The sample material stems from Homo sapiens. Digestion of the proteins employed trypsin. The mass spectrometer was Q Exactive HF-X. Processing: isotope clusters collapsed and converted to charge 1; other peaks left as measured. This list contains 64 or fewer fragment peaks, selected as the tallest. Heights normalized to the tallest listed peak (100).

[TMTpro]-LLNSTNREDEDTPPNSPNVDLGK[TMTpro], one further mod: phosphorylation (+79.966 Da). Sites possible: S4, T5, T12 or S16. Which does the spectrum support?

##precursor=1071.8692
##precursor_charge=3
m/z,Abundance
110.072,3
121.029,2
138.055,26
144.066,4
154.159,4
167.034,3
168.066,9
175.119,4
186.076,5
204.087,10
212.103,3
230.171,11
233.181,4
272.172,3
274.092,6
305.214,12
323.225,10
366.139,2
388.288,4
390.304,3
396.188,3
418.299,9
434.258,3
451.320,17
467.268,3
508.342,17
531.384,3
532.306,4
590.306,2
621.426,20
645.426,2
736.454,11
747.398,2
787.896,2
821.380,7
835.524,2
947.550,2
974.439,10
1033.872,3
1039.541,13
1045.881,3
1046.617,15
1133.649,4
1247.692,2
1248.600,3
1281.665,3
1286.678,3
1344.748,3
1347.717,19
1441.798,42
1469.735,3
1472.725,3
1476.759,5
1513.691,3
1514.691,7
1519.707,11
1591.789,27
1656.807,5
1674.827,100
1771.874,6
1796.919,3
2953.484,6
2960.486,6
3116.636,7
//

A fit to y8 at 1133.649, y10 at 1344.748 and y11 at 1441.798 is obtained with T12 and not with S16. Looking at b9 at 1347.717, b10 at 1476.759 and b11 at 1591.789, the match is with T12, not with T5. It is T12, and not S4, that fits b9 at 1347.717, b10 at 1476.759 and b11 at 1591.789. The modified site is T12, giving [TMTpro]-LLNSTNREDEDT[Phospho]PPNSPNVDLGK[TMTpro].

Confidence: 0.99
Fragment ions: internal PN = 212.103; whole tag = 305.214; a1 = 390.304; internal PPNS = 396.188; b1 = 418.299; y1 = 451.320; y2 = 508.342; b2 = 531.384; y3 = 621.426; b3 = 645.426; y4 = 736.454; y5 = 835.524; b6 = 947.550; y7 = 1046.617; y8 = 1133.649; y9 = 1247.692; y10 = 1344.748; b9 = 1347.717; y11 = 1441.798; b10 = 1476.759; b11 = 1591.789; b12-H3PO4 = 1674.827; b13-H3PO4 = 1771.874